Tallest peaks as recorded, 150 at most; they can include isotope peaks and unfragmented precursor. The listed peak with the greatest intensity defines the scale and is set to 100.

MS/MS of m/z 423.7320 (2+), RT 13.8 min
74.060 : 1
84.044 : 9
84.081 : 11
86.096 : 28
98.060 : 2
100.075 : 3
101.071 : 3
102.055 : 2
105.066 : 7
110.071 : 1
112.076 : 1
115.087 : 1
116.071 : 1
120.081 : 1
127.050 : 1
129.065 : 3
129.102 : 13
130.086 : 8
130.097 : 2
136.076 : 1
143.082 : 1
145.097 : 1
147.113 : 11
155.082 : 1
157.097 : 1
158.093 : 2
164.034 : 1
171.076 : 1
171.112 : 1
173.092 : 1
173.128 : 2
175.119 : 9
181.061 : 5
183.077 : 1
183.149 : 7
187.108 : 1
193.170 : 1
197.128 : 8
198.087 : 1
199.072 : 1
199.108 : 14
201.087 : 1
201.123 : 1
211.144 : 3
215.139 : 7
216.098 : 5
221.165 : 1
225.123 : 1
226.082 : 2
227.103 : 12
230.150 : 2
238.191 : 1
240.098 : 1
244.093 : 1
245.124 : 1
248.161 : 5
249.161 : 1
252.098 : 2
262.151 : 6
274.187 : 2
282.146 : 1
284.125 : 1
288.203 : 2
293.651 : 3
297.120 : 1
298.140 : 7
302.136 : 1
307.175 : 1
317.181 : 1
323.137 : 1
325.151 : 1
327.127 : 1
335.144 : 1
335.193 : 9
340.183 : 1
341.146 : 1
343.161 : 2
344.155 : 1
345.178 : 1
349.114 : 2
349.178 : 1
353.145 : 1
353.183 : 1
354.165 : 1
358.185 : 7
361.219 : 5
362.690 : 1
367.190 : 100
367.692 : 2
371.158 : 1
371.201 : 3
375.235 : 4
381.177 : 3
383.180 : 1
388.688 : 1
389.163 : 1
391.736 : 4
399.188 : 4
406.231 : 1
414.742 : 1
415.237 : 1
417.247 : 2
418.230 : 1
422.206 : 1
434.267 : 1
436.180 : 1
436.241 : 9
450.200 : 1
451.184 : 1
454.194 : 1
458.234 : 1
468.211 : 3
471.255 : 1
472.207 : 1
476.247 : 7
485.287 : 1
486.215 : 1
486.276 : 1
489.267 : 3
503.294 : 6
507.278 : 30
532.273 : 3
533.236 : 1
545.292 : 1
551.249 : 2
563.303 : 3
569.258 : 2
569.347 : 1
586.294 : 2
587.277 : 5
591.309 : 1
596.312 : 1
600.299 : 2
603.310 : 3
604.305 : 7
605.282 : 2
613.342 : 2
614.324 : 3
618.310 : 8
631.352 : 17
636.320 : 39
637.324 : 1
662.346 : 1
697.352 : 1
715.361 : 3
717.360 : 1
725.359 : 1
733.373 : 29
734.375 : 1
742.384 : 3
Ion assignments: 367.190: y7^2, 636.320: y6, 507.278: y5, 733.373: y7, 86.096: immonium L/I, 199.108: internal PE-CO, 129.102: y1-H2O, 227.103: internal PE, 84.081: immonium K-NH3, 147.113: y1, 436.241: y4, 335.193: y3, 84.044: immonium E-H2O, 130.086: y1-NH3, 618.310: y6-H2O, 358.185: y7-H2O^2, 298.140: internal PEA, 183.149: a2, 248.161: y2, 399.188: internal PEAT, 489.267: y5-H2O, 211.144: b2, 715.361: y7-H2O, 102.055: immonium E, 367.692: y7^2 13C, 230.150: y2-H2O, 284.125: internal EAT-H2O, 74.060: immonium T, 173.092: internal AT, 155.082: internal AT-H2O, 340.183: b3, 145.097: internal AT-CO, 302.136: internal EAT, 734.375: y7 13C, 317.181: y3-H2O, 418.230: y4-H2O, 637.324: y6 13C, 183.077: internal EA-H2O, 201.087: internal EA
Match: LPEATSTK, probability 99%
Mods: none
Calculated monoisotopic mass: 845.4494 Da
Error: -0.0 ppm
Share of listed intensity explained: 63%
Bonds covered: 7 of 7
Protein: Uncharacterized protein (KIW84_073633, A0A9D4VP79)
Precursor neutral mass: 845.449 Da

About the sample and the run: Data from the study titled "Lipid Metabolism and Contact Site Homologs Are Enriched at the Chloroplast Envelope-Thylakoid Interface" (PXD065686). Sample organism: Lathyrus oleraceus. Recorded for this sample: material: chloroplast membrane fraction; extract: sucrose gradient membrane fraction, in-gel tryptic digest. The enzyme used for digestion was trypsin. The experiment used Orbitrap Eclipse as its mass spectrometer.